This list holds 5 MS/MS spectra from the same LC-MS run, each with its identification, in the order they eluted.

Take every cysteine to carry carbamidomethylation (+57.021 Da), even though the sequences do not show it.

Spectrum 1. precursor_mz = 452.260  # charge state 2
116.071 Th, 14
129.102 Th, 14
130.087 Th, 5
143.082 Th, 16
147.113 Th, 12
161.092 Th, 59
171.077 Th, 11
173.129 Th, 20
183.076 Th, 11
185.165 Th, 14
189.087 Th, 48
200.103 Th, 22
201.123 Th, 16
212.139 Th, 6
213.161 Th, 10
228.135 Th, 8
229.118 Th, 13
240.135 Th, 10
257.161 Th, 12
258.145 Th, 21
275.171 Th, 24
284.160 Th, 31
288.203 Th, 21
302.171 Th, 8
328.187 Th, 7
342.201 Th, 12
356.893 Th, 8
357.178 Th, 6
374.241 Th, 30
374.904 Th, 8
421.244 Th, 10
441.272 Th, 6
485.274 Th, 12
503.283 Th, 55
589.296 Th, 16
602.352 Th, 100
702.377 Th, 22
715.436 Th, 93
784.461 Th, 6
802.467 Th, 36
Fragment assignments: y1 (147.113), y2 (275.171), y3 (374.241), y4 (503.283), y5 (602.352), y6 (715.436), y7 (802.467), b2 (189.087), b3 (302.171), y1-H2O (129.102), y1-NH3 (130.087), y2-H2O (257.161), y2-NH3 (258.145), y4-H2O (485.274), y7-H2O (784.461), b2-H2O (171.077), b3-H2O (284.160), a2 (161.092), internal SL-CO (173.129), internal LV-CO (185.165), internal SL (201.123), internal LV (213.161), internal VQ (228.135), internal VE (229.118), internal VEV (328.187), internal LVE (342.201), internal EVQ (357.178), internal LVEV (441.272)
Proposed peptides:
#1 TSLVEVQK 99%
Monoisotopic mass: 902.5073 Da
Source protein: Testis-expressed protein 13A (TEX13A, Q9BXU3)
Organism: Homo sapiens

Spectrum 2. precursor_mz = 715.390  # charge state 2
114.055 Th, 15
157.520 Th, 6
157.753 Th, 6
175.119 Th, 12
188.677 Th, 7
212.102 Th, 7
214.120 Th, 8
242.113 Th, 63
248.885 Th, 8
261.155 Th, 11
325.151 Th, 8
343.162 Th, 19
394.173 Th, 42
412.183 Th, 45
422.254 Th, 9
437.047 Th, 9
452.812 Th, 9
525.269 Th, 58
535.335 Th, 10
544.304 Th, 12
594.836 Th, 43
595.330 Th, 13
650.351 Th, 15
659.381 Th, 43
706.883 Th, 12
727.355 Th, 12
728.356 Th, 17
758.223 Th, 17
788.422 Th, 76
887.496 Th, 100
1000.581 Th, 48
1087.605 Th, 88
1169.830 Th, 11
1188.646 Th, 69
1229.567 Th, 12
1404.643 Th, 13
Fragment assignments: y1 (175.119), y5 (659.381), y6 (788.422), y7 (887.496), y8 (1000.581), y9 (1087.605), y9++ (544.304), y10 (1188.646), y10++ (594.836), b1 (114.055), b2 (242.113), b3 (343.162), y11-NH3++ (650.351), b3-H2O (325.151), b4-H2O (412.183), b5-H2O (525.269), a2 (214.120), p-NH3++ (706.883)
Proposed peptides:
#1 (ac)-AQTSLVEVQKER 99%
Monoisotopic mass: 1428.7573 Da
Source protein: Testis-expressed protein 13A (TEX13A, Q9BXU3)
Organism: Homo sapiens

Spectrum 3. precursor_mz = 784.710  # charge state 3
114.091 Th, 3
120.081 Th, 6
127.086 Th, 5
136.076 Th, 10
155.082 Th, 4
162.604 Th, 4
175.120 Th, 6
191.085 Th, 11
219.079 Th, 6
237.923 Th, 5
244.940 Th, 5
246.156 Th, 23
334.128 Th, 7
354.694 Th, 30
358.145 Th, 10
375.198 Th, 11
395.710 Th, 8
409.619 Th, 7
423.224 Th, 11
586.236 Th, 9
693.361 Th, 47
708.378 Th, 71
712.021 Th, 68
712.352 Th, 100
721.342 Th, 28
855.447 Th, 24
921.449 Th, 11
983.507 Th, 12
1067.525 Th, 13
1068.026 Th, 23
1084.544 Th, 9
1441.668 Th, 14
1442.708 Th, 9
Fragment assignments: y1 (175.120), y2 (246.156), y3 (375.198), y6 (708.378), y6++ (354.694), y7 (855.447), y8 (983.507), y9 (1084.544), y12 (1441.668), y12++ (721.342), y20++ (1067.525), y20+++ (712.021), b2 (219.079), y12-H2O++ (712.352), b2-CH4SO (155.082), a2 (191.085), internal PME (358.145), internal PPVE (423.224), F immonium (120.081), y20++ M+1 (1068.026)
Proposed peptides:
#1 M(ox)APPVEAGAAPMETQFPHVEAR 90%
Monoisotopic mass: 2351.1038 Da
Source protein: Testis-expressed protein 13A (TEX13A, Q9BXU3)
Organism: Homo sapiens

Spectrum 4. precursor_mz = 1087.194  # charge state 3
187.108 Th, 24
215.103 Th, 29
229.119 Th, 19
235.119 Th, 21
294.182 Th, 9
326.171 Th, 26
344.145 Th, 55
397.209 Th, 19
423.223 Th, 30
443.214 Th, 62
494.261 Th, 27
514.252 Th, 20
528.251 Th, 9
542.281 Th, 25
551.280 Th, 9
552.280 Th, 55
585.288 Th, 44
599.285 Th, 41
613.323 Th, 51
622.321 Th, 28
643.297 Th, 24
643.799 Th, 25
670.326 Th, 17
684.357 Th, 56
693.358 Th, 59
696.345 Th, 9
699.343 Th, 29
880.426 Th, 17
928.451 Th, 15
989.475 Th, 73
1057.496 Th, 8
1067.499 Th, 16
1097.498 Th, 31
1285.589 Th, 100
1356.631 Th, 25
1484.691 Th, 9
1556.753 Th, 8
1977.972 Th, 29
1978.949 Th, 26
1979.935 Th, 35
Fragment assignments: y5 (552.280), y6 (699.343), y8 (928.451), y9 (1057.496), y11 (1285.589), y11++ (643.297), y12 (1356.631), y14 (1484.691), y19++ (989.475), b2 (215.103), b3 (344.145), b4 (443.214), b5 (542.281), b6 (613.323), b7 (684.357), a2 (187.108), internal VE (229.119), internal PH (235.119), internal PPV (294.182), internal PVE (326.171), internal APVE (397.209), internal PPVE (423.223), internal PPVEA (494.261), internal PVEAM (528.251), internal PPVEAG (551.280), internal PVEAMA (599.285), y11++ M+1 (643.799)
Proposed peptides:
#1 DVEVVAAPVEAMAPPVEAGAAPMETQFPHVEA 90%
Monoisotopic mass: 3258.5577 Da
Source protein: Testis-expressed protein 13A (TEX13A, Q9BXU3)
Organism: Homo sapiens

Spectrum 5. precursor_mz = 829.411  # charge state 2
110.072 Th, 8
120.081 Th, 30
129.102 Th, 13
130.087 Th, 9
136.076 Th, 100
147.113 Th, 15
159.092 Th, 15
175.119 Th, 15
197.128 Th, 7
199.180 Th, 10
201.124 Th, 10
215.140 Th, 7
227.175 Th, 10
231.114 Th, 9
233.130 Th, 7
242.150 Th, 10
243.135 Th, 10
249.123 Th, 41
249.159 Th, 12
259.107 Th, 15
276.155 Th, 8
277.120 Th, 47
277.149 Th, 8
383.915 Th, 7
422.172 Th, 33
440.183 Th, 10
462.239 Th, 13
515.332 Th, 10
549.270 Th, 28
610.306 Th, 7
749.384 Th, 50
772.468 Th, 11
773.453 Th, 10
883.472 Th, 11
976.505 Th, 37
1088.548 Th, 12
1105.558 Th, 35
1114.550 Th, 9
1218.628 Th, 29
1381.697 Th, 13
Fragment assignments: y1 (147.113), y2 (276.155), y3 (462.239), y4 (549.270), y6 (749.384), y8 (976.505), y9 (1105.558), y10 (1218.628), y11 (1381.697), b2 (277.120), b3 (440.183), y1-H2O (129.102), y1-NH3 (130.087), b2-H2O (259.107), b3-H2O (422.172), a2 (249.123), internal IS (201.124), internal LE-CO (215.140), internal LE (243.135), F immonium (120.081), Y immonium (136.076), W immonium (159.092)
Proposed peptides:
#1 EFYLENISLSWEK 99%
Monoisotopic mass: 1656.8035 Da
Source protein: Testis-expressed protein 13A (TEX13A, Q9BXU3)
Organism: Homo sapiens

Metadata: Sampled organism(s): Homo sapiens. For these spectra the fragmentation method was HCD.